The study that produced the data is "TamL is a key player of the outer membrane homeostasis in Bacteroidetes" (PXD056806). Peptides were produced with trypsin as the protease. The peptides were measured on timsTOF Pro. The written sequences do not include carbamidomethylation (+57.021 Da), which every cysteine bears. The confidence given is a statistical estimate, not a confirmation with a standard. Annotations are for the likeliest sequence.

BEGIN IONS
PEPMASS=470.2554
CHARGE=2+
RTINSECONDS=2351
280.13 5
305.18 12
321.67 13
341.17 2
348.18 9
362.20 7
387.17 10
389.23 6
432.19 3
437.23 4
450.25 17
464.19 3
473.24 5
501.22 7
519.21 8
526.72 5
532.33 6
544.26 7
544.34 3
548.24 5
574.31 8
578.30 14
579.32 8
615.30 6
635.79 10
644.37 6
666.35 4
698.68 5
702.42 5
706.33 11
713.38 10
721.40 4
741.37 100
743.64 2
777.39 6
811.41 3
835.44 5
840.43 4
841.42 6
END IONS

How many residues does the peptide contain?
Its length is 7 residues.

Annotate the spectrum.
{"b_3": 362.20, "y_3": 450.25, "b_4-17": 473.24, "y_4": 578.30, "y_5": 741.37, "y_6": 840.43}

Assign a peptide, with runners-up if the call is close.
VVYQFQR, high

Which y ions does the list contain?
y3, y4, y5 and y6.